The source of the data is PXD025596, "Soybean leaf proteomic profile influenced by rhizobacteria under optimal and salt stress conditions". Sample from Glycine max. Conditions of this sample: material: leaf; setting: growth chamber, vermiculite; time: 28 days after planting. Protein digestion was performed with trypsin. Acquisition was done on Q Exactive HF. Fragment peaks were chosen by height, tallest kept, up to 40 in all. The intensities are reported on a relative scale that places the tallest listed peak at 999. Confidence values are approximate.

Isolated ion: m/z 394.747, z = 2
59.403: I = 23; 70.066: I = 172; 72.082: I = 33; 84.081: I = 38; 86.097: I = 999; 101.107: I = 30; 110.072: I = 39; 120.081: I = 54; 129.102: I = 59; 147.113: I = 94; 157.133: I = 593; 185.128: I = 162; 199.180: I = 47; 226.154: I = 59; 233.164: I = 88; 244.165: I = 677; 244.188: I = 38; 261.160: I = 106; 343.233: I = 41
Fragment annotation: 147.113 = y1, 244.165 = y2, 343.233 = b3, 129.102 = y1-H2O, 226.154 = y2-H2O, 101.107 = a1, 70.066 = imm. P, 84.081 = imm. K-NH3, 86.097 = imm. L/I
Hits:
- KTITTPK (0.85)
Elemental formula: C35H65N9O11
Theoretical neutral mass: 787.4804 Da
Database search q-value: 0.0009
Measured neutral mass: 787.479 Da
Stretches of unproven order: K1-I3